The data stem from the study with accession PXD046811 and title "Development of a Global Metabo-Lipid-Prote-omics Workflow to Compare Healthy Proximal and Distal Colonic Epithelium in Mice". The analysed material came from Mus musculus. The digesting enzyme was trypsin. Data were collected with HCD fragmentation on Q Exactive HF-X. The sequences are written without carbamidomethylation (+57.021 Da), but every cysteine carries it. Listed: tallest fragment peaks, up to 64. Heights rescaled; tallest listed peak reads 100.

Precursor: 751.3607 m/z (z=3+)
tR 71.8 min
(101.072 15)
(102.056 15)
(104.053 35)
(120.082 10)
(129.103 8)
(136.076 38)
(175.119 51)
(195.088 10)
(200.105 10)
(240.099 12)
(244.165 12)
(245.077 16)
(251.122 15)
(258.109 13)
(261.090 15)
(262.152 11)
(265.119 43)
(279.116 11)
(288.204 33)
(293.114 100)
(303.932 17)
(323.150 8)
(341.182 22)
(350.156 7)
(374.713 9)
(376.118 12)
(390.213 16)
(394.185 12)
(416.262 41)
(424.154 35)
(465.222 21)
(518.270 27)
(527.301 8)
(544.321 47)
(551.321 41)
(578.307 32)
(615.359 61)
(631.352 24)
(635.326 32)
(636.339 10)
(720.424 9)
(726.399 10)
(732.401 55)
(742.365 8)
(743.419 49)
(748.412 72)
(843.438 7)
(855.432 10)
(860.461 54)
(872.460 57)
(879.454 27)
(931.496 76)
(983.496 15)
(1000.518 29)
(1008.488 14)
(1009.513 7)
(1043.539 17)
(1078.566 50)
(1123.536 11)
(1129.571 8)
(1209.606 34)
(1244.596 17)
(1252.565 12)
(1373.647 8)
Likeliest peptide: GHQAALGLMEDEQEQAQQLR (99%)
Formula: C92H150N30O34S; Calculated monoisotopic mass: 2251.0651 Da; Bonds covered: 18 of 19; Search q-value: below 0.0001; From protein: Secernin-2 (Scrn2, Q8VCA8); Observed mass: 2251.060 Da
Fragment annotation: 101.072 imm. Q, 102.056 imm. E, 104.053 imm. M, 175.119 y1, 195.088 b2, 200.105 QA internal, 240.099 EQ-H2O internal, 245.077 ED internal, 258.109 EQ internal, 261.090 ME internal, 288.204 y2, 323.150 b3, 374.713 b8 2+, 376.118 MED internal, 394.185 b4, 416.262 y3, 465.222 b5, 544.321 y4, 578.307 b6, 615.359 y5, 635.326 b7, 743.419 y6, 748.412 b8, 855.432 y7-NH3, 872.460 y7, 879.454 b9, 983.496 y8-NH3, 1000.518 y8, 1008.488 b10, 1129.571 y9, 1244.596 y10, 1252.565 b12